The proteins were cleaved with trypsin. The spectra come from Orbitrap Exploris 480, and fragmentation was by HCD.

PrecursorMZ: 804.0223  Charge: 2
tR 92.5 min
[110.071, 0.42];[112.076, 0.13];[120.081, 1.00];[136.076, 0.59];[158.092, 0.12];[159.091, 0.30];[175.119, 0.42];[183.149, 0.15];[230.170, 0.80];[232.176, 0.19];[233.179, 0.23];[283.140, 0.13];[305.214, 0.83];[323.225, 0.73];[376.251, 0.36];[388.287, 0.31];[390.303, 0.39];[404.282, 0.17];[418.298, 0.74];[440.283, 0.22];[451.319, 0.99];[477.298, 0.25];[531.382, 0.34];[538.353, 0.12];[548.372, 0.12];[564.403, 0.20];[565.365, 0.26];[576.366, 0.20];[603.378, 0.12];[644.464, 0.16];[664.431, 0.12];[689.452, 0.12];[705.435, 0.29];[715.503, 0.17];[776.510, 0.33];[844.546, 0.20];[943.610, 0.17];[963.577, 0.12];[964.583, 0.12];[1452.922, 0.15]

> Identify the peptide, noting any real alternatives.
#1 [+304.2071]-IIIAEVVNK[+304.2071] (99%)

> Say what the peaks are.
y(1)+ 451.319
y(2)+ 565.365
y(3)+ 664.431
y(6)+ 963.577
b(1)+ 418.298
b(2)+ 531.382
b(3)+ 644.464
b(4)+ 715.503
b(5)+ 844.546
b(6)+ 943.610
a(1)+ 390.303
intact tag 305.214
y(6)+ iso1 964.583

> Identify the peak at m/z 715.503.
m/z 715.503 is assigned as b(4)+, that is, the first 4 residues (IIIA), charge 1+.

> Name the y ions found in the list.
y1, y2, y3 and y6.